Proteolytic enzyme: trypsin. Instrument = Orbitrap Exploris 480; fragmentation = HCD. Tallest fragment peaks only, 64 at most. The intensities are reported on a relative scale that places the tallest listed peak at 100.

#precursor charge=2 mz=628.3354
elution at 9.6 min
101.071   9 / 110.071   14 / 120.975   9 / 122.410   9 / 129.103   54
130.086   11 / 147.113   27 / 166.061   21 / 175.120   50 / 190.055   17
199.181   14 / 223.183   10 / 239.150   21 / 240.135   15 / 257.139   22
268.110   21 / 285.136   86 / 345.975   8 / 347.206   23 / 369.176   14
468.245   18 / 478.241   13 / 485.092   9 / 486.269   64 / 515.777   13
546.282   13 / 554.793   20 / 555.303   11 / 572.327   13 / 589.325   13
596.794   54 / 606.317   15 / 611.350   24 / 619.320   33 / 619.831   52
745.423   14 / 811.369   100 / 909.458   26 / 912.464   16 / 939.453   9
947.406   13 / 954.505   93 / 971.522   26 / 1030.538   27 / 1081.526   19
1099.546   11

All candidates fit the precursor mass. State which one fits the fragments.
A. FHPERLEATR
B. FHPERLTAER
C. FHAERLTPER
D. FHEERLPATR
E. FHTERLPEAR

A fits best. How many b and y ions does each candidate match? 10 for A, 8 for B, 6 for C, 8 for D and 6 for E.

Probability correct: 99%
Annotation: 175.120 (y1), 347.206 (y3), 589.325 (y5), 745.423 (y6), 971.522 (y8), 486.269 (y8^2+), 554.793 (y9^2+), 285.136 (b2), 909.458 (b7), 1081.526 (b9), 954.505 (y8-17), 546.282 (y9-17^2+), 257.139 (a2), 619.320 (p-18^2+), 110.071 (imm(H))